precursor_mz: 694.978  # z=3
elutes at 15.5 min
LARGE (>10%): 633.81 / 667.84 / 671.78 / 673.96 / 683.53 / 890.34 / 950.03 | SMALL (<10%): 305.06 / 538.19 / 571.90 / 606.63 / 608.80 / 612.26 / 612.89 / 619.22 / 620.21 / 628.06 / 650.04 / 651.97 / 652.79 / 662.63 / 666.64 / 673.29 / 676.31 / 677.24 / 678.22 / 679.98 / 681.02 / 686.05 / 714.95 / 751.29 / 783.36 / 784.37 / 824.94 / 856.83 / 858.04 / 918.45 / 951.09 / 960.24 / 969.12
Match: AIGEM[Oxidation]HSEM[Oxidation]ASRPSFDSAK, firm, 99%
Mods: oxidation on M5 and oxidation on M9
Calculated monoisotopic mass: 2081.9146 Da
Intensity explained: 30%
Bond coverage: 7 of 18
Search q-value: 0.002
Protein: Negative regulator of flagellin synthesis (VC_2204, Q9KQ03)
Position in protein: 55-73
Organism: Vibrio cholerae
Precursor neutral mass: 2081.912 Da
Stretches of unproven order: A1-I2, G3-E4, S7-R12, P13-D16, S17-A18
Peak assignments: 305.06 y3, 633.81 y17+++, 671.78 y12++ or y18+++, 714.95 y13++, 751.29 y7, 783.36 y14++, 856.83 y15++, 890.34 b16++ or y8-NH3, 950.03 y17++, 969.12 b18++

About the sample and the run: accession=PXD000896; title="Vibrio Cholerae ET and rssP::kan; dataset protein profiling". Taxon: Vibrio cholerae. Pooled culture supernatants (20 µg protein) run on 10% Bis-Tris gel, cut into ten segments, reduced, alkylated, trypsin-digested; nanoLC-MS/MS on NanoAcquity with LTQ Orbitrap Velos, data-dependent top-15 acquisition. The sample: strain: N16961 (El Tor O1); material: culture supernatant; genotype: rssP::kan (rhombosortase VC1981 insertion mutant); medium: LB broth; fraction: gel segment 10. Digested with trypsin. Spectra were acquired on LTQ Orbitrap Velos. Fragment m/z values are accurate only to about 0.5.